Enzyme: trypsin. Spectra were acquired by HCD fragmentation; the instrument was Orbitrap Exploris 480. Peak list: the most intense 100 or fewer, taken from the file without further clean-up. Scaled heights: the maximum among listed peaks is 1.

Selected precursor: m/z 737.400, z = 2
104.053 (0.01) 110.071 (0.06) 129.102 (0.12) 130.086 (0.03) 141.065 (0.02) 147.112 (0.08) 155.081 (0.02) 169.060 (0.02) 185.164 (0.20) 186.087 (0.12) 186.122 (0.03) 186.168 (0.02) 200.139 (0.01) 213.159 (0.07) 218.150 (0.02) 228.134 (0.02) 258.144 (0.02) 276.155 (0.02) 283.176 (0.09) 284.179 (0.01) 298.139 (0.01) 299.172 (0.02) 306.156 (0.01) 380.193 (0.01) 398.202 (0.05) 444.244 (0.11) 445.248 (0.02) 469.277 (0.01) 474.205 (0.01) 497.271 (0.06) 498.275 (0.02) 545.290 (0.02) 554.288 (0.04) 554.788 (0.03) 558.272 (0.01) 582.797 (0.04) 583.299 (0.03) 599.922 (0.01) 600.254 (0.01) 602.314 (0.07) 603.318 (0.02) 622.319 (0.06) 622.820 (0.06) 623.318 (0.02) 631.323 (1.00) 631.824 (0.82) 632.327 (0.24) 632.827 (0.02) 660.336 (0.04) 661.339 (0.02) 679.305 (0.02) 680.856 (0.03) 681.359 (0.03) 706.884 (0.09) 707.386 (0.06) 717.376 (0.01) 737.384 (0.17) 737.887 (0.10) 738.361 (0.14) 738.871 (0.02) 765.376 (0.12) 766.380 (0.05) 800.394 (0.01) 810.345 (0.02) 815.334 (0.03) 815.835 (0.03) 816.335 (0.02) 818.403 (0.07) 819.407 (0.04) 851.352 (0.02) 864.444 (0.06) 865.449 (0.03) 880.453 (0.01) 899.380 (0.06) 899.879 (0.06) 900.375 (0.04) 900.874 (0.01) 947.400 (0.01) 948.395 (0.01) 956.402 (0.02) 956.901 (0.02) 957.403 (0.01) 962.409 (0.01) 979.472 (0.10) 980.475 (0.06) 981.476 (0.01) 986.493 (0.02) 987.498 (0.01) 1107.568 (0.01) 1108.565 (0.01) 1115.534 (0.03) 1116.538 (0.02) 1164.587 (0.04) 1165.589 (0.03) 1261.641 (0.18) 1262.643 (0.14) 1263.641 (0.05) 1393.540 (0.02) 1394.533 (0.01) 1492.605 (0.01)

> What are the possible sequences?
LVPGKDVYGTPAEK, 99%

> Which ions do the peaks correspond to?
129.102 = y1-H2O | 130.086 = y1-NH3 | 147.112 = y1 | 155.081 = int PG | 185.164 = a2 | 186.122 = int GK | 186.168 = a2 13C | 213.159 = b2 | 258.144 = y2-H2O | 276.155 = y2 | 283.176 = int PGK | 284.179 = int PGK 13C | 298.139 = int PAE | 398.202 = int PGKD | 444.244 = y4 | 445.248 = y4 13C | 497.271 = int PGKDV | 498.275 = int PGKDV 13C | 545.290 = y5 | 554.288 = y10++ | 554.788 = y10++ 13C | 582.797 = y11++ | 583.299 = y11++ 13C | 602.314 = y6 | 603.318 = y6 13C | 622.319 = y12-H2O++ | 622.820 = y12-H2O++ 13C | 623.318 = y12-H2O++ 13C2 | 631.323 = y12++ | 631.824 = y12++ 13C | 632.327 = y12++ 13C2 | 632.827 = y12++ 13C3 | 660.336 = int PGKDVY | 661.339 = int PGKDVY 13C | 680.856 = y13++ | 681.359 = y13++ 13C | 765.376 = y7 | 766.380 = y7 13C | 864.444 = y8 | 865.449 = y8 13C | 979.472 = y9 | 980.475 = y9 13C | 981.476 = y9 13C2 | 1107.568 = y10 | 1108.565 = y10 13C | 1164.587 = y11 | 1165.589 = y11 13C | 1261.641 = y12 | 1262.643 = y12 13C | 1263.641 = y12 13C2
Likely co-fragmented peptide: ANINPAHVDSEDHMESNMAK/3 at m/z 737.32, with 186.087 = b2 | 218.150 = y2 | 299.172 = b3 | 679.305 = y6 | 810.345 = y7 | 947.400 = y8 | 1393.540 = y12 | 1492.605 = y13